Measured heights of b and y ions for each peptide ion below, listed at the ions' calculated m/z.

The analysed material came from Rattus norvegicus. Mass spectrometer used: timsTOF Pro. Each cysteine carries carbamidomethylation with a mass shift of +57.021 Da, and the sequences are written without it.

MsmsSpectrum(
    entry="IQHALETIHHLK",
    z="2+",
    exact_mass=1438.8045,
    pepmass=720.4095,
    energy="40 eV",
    peaks={260.197: (78, "y2"), 379.209: (54, "b3"), 397.256: (34, "y3"), 450.246: (53, "b4"), 534.315: (67, "y4"), 563.330: (100, "b5"), 647.399: (38, "y5"), 692.373: (46, "b6"), 748.446: (54, "y6"), 793.420: (48, "b7"), 877.489: (65, "y7"), 990.573: (53, "y8"), 1043.563: (44, "b9"), 1061.610: (59, "y9"), 1198.669: (29, "y10")}
)

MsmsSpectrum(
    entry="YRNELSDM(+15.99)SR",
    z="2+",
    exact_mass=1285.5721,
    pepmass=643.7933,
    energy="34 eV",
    peaks={409.186: (28, "y3"), 434.215: (32, "b3"), 524.213: (41, "y4"), 563.257: (50, "b4"), 611.245: (100, "y5"), 724.329: (89, "y6"), 763.373: (55, "b6"), 853.372: (51, "y7"), 967.415: (94, "y8"), 1025.436: (7, "b8"), 1123.516: (40, "y9")}
)

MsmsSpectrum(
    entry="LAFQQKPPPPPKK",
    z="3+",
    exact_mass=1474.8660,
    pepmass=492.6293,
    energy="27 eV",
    peaks={275.208: (73, "y2"), 380.739: (80, "y7(2+)"), 469.313: (100, "y4"), 566.366: (27, "y5"), 646.380: (50, "y11(2+)"), 663.419: (29, "y6"), 681.898: (51, "y12(2+)"), 716.409: (24, "b6"), 760.472: (37, "y7"), 813.462: (26, "b7")}
)

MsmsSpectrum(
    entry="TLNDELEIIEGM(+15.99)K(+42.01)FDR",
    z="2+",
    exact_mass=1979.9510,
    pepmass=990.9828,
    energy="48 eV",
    peaks={290.146: (100, "y2"), 329.182: (38, "b3"), 437.214: (47, "y3"), 444.209: (37, "b4"), 573.251: (37, "b5"), 607.320: (51, "y4"), 686.336: (28, "b6"), 754.355: (38, "y5"), 811.377: (88, "y6"), 815.378: (44, "b7"), 928.462: (59, "b8"), 940.419: (25, "y7"), 1041.546: (14, "b9"), 1053.503: (72, "y8"), 1166.587: (27, "y9"), 1170.589: (45, "b10"), 1227.610: (21, "b11"), 1295.630: (60, "y10"), 1408.714: (31, "y11"), 1537.757: (18, "y12")}
)

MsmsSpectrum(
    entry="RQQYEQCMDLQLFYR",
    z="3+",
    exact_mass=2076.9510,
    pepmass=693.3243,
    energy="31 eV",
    peaks={285.167: (79, "b2"), 413.226: (39, "b3"), 420.242: (70, "y6(2+)"), 485.251: (53, "y3"), 497.214: (54, "b7(2+)"), 543.276: (76, "y8(2+)"), 576.289: (84, "b4"), 598.335: (63, "y4"), 620.248: (100, "b9(2+)"), 623.291: (90, "y9(2+)"), 676.790: (30, "b10(2+)"), 705.331: (43, "b5"), 726.393: (95, "y5"), 740.819: (47, "b11(2+)"), 833.374: (16, "y12(2+)"), 833.390: (36, "b6"), 839.477: (50, "y6"), 954.504: (28, "y7"), 993.421: (68, "b7"), 1085.545: (30, "y8"), 1124.461: (61, "b8"), 1239.488: (19, "b9"), 1245.575: (26, "y9")}
)

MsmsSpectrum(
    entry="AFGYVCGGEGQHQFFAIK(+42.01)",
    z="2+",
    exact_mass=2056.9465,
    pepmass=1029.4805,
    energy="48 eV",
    peaks={189.123: (70, "y1"), 219.113: (79, "b2"), 302.207: (64, "y2"), 373.245: (98, "y3"), 439.198: (72, "b4"), 520.313: (47, "y4"), 538.266: (65, "b5"), 667.381: (30, "y5"), 698.297: (36, "b6"), 755.318: (100, "b7"), 795.440: (38, "y6"), 812.340: (38, "b8"), 932.499: (36, "y7"), 941.382: (37, "b9"), 998.404: (35, "b10"), 1060.557: (8, "y8"), 1117.579: (36, "y9"), 1126.462: (65, "b11"), 1263.521: (8, "b12"), 1303.643: (70, "y11"), 1360.664: (48, "y12"), 1520.695: (44, "y13"), 1538.648: (31, "b14")}
)

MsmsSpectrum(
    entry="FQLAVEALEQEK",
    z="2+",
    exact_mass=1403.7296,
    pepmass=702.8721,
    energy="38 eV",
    peaks={276.134: (76, "b2"), 389.218: (40, "b3"), 404.214: (81, "y3"), 460.255: (65, "b4"), 533.257: (34, "y4"), 646.341: (51, "y5"), 717.378: (48, "y6"), 846.420: (85, "y7"), 945.489: (19, "y8"), 1001.530: (47, "b9"), 1016.526: (100, "y9"), 1129.589: (11, "b10"), 1129.610: (66, "y10")}
)

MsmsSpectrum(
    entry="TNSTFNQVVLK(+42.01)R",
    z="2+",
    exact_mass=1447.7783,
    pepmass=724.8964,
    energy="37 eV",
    peaks={216.098: (52, "b2"), 303.130: (31, "b3"), 345.224: (33, "y2"), 404.178: (27, "b4"), 458.309: (90, "y3"), 551.246: (5, "b5"), 557.377: (100, "y4"), 656.445: (48, "y5"), 665.289: (28, "b6"), 784.504: (36, "y6"), 793.348: (21, "b7"), 892.416: (23, "b8"), 898.547: (80, "y7"), 991.484: (19, "b9"), 1045.615: (28, "y8"), 1104.568: (18, "b10"), 1146.663: (20, "y9"), 1233.695: (21, "y10"), 1274.674: (8, "b11")}
)

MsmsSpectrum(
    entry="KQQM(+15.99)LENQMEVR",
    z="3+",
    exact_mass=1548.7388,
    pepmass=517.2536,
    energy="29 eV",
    peaks={274.187: (38, "y2"), 385.219: (32, "b3"), 444.716: (14, "b7(2+)"), 532.255: (100, "b4"), 534.270: (38, "y4"), 645.339: (37, "b5"), 662.329: (55, "y5"), 774.381: (43, "b6"), 776.372: (47, "y6"), 888.424: (27, "b7"), 905.415: (40, "y7"), 1016.483: (20, "b8")}
)

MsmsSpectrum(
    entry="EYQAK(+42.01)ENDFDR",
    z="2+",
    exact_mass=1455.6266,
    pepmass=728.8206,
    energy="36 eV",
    peaks={290.146: (57, "y2"), 293.113: (39, "b2"), 421.172: (86, "b3"), 437.214: (50, "y3"), 492.209: (23, "b4"), 552.241: (30, "y4"), 662.314: (37, "b5"), 666.284: (100, "y5"), 791.357: (32, "b6"), 795.327: (57, "y6"), 965.432: (70, "y7"), 1036.469: (42, "y8"), 1164.528: (43, "y9")}
)

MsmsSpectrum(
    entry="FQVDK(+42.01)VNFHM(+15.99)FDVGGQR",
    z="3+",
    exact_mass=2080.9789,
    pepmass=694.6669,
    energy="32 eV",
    peaks={276.134: (82, "b2"), 417.220: (78, "y4"), 516.289: (30, "y5"), 605.277: (100, "y10(2+)"), 631.316: (37, "y6"), 652.808: (86, "b10(2+)"), 660.335: (64, "b5"), 662.299: (65, "y11(2+)"), 711.833: (45, "y12(2+)"), 778.384: (30, "y7"), 783.856: (79, "b12(2+)"), 796.886: (89, "y13(2+)"), 854.399: (71, "y14(2+)"), 873.446: (38, "b7"), 903.933: (94, "y15(2+)"), 925.420: (41, "y8"), 967.963: (48, "y16(2+)"), 1062.479: (62, "y9")}
)

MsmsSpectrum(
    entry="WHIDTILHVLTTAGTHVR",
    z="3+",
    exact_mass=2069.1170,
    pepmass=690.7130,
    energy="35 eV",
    peaks={324.146: (38, "b2"), 437.230: (23, "b3"), 508.769: (31, "b8(2+)"), 558.303: (49, "b9(2+)"), 569.315: (14, "y5"), 596.333: (38, "y11(2+)"), 614.846: (48, "b10(2+)"), 640.353: (31, "y6"), 653.304: (53, "b5"), 715.893: (30, "b12(2+)"), 741.400: (57, "y7"), 766.388: (100, "b6"), 842.448: (44, "y8"), 873.997: (64, "y16(2+)"), 879.472: (14, "b7"), 955.532: (43, "y9"), 1016.531: (30, "b8"), 1054.600: (45, "y10"), 1191.659: (34, "y11")}
)